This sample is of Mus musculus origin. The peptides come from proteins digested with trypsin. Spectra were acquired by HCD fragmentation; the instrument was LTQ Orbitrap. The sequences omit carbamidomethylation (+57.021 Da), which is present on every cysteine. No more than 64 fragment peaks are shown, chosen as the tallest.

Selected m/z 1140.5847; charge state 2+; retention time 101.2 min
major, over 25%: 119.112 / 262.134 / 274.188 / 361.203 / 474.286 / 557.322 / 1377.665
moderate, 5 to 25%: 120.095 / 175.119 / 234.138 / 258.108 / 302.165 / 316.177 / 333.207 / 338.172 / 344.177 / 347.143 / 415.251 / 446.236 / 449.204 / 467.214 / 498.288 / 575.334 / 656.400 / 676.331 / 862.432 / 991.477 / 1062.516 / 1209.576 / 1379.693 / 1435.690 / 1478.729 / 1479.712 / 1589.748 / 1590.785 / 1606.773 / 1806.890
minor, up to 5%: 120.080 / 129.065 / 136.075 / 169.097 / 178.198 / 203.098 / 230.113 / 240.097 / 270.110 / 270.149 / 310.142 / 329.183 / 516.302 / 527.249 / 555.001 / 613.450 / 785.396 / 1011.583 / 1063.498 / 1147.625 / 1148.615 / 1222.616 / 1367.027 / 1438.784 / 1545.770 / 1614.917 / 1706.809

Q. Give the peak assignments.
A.
a1+ 119.112
imm(F) 120.080
int. PA 169.097
y1+ 175.119
int. QT 230.113
a2+ 234.138
b2+ 262.134
y2+ 274.188
int. TVQ 329.183
a3+ 333.207
b3-NH3+ 344.177
b3+ 361.203
y4+ 446.236
b4+ 474.286
b5-H2O+ 557.322
b5+ 575.334
y6+ 676.331
y8+ 862.432
y9+ 991.477
y10+ 1062.516
y11+ 1209.576
y13+ 1377.665
y15-NH3+ 1589.748
y15+ 1606.773
y17+ 1806.890

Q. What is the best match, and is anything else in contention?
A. (+32.06)-NDVITVQTPAFAESVTEGDVR
Probability: 90%

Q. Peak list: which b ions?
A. b2, b3, b4 and b5.